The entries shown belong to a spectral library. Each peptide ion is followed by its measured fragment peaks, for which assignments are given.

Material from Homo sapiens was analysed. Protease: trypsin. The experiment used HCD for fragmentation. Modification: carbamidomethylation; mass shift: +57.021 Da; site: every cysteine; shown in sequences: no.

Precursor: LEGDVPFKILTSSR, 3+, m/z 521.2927
120.081 -- 1 (imm F)
129.103 -- 4
136.076 -- 1
143.118 -- 13
157.134 -- 1
167.056 -- 4
171.113 -- 8
197.129 -- 2 (VP internal)
215.140 -- 29 (a2)
239.094 -- 1
242.150 -- 4
243.134 -- 20 (b2)
281.052 -- 1
284.089 -- 1 (EGD-H2O internal)
299.062 -- 15
301.060 -- 16
302.099 -- 3 (EGD internal)
346.974 -- 1
349.184 -- 1 (y3)
355.163 -- 1
361.026 -- 4
373.225 -- 4 (PFK internal)
389.251 -- 3
389.754 -- 4
401.168 -- 1 (EGDV internal)
415.041 -- 1
415.183 -- 2 (b4)
416.037 -- 2
417.035 -- 9
450.232 -- 10 (y4)
476.286 -- 1 (y8 2+)
477.261 -- 1
515.286 -- 1 (prec-H2O 3+)
524.813 -- 31 (y9 2+)
563.314 -- 10 (y5)
574.346 -- 21 (y10 2+)
631.858 -- 1 (y11 2+)
651.365 -- 1 (y12-H2O 2+)
659.802 -- 1
660.371 -- 100 (y12 2+)
676.400 -- 9 (y6)
685.359 -- 4
686.359 -- 4
715.889 -- 10 (y13-H2O 2+)
724.892 -- 55 (y13 2+)
781.458 -- 1
798.442 -- 3
804.510 -- 2
847.440 -- 1
869.477 -- 17
870.500 -- 10
952.568 -- 2
999.551 -- 2 (b9)
1048.622 -- 7 (y9)
Confidence in the match: almost certain

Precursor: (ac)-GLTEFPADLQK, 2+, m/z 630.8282
120.081 -- 30 (imm F)
129.103 -- 20 (y1-H2O)
130.087 -- 8 (y1-NH3)
136.076 -- 5
142.123 -- 5
147.113 -- 14 (y1)
152.107 -- 3
173.129 -- 41
185.129 -- 4 (a2)
185.165 -- 5
187.145 -- 7 (LT-CO internal)
191.118 -- 20
197.129 -- 16 (LT-H2O internal)
201.124 -- 10
203.103 -- 6 (TE-CO internal)
213.088 -- 19 (TE-H2O internal)
213.124 -- 23 (b2)
215.140 -- 8 (LT internal)
219.113 -- 17
231.097 -- 17 (TE internal)
258.146 -- 5 (y2-NH3)
268.166 -- 5
270.146 -- 4
275.172 -- 7 (y2)
284.124 -- 10 (PAD internal)
286.177 -- 4 (a3)
296.162 -- 85 (b3-H2O)
296.197 -- 8
310.177 -- 9
314.173 -- 15 (b3)
322.123 -- 5
326.174 -- 4
342.131 -- 4
369.214 -- 3
378.166 -- 4 (TEF internal)
388.256 -- 12 (y3)
397.208 -- 9 (PADL internal)
423.261 -- 3
425.204 -- 64 (b4-H2O)
443.215 -- 17 (b4)
503.281 -- 7 (y4)
525.267 -- 11 (PADLQ internal)
530.279 -- 7
572.269 -- 5 (b5-H2O)
574.318 -- 4 (y5)
590.284 -- 3 (b5)
605.345 -- 4
621.828 -- 4 (prec-H2O 2+)
622.325 -- 6
654.347 -- 3 (y6-NH3)
671.374 -- 100 (y6)
709.249 -- 5
768.433 -- 26
800.429 -- 4 (y7-H2O)
808.868 -- 4
818.443 -- 68 (y7)
871.440 -- 18
882.393 -- 6
929.471 -- 4 (y8-H2O)
942.482 -- 4
947.487 -- 16 (y8)
1048.534 -- 5 (y9)
1059.551 -- 20
1089.550 -- 3
Confidence in the match: almost certain

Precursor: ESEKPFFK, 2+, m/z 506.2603
102.056 -- 29 (a1)
104.054 -- 9
110.072 -- 39
120.081 -- 44 (imm F)
126.056 -- 14
129.103 -- 100 (y1-H2O)
130.087 -- 36 (y1-NH3)
136.076 -- 64
144.066 -- 4
147.114 -- 58 (y1)
154.050 -- 9
159.093 -- 4
159.114 -- 12
166.062 -- 16
171.077 -- 13
175.119 -- 4
181.062 -- 4
187.108 -- 11
189.088 -- 35 (a2)
199.072 -- 5 (b2-H2O)
207.113 -- 3
209.141 -- 3
217.083 -- 19 (b2)
220.109 -- 9
233.166 -- 12
234.146 -- 5
237.136 -- 26
240.135 -- 14
245.130 -- 8
251.104 -- 33
258.145 -- 3
260.198 -- 4
278.152 -- 4
279.098 -- 3
294.182 -- 21 (y2)
299.141 -- 8
349.173 -- 4
364.166 -- 9
392.199 -- 5 (PFF internal)
419.996 -- 4
438.201 -- 3
441.250 -- 4 (y3)
469.721 -- 9
475.272 -- 3
488.250 -- 4
497.256 -- 31 (prec-H2O 2+)
516.254 -- 3
521.261 -- 11
527.230 -- 4
538.305 -- 45 (y4)
572.307 -- 10
600.336 -- 3
666.400 -- 10 (y5)
687.259 -- 16
700.329 -- 10 (b6-H2O)
734.372 -- 9
758.408 -- 4
775.441 -- 24
795.434 -- 4
796.443 -- 4
801.380 -- 3
847.400 -- 5 (b7-H2O)
850.320 -- 11
882.478 -- 4 (y7)
Confidence in the match: almost certain

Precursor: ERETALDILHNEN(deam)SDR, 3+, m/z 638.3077
110.065 -- 3
110.072 -- 63 (imm H)
116.071 -- 3
120.082 -- 5
129.103 -- 7
130.066 -- 2
130.086 -- 3
136.077 -- 3
141.146 -- 3
158.093 -- 4 (y1-NH3)
159.066 -- 4
160.597 -- 2
175.120 -- 62 (y1)
183.150 -- 4
185.166 -- 24
216.555 -- 3
216.822 -- 3
223.156 -- 4 (LH-CO internal)
229.120 -- 6 (LD internal)
232.699 -- 3
241.069 -- 8
251.152 -- 7 (LH internal)
252.110 -- 16 (HN internal)
286.153 -- 4 (b2)
333.187 -- 4
335.766 -- 3
363.149 -- 3
377.180 -- 69 (y3)
492.208 -- 30 (y4)
557.136 -- 4
561.302 -- 5
567.363 -- 6
587.282 -- 7 (b5)
621.251 -- 9 (y5)
653.332 -- 4
686.343 -- 6
700.368 -- 8 (b6)
718.266 -- 7 (y6-NH3)
735.292 -- 40 (y6)
797.382 -- 8 (b7-H2O)
815.390 -- 100 (b7)
827.485 -- 5
872.346 -- 14 (y7)
873.361 -- 7
928.474 -- 28 (b8)
1013.568 -- 15 (a9)
1041.557 -- 37 (b9)
1063.485 -- 23
Confidence in the match: almost certain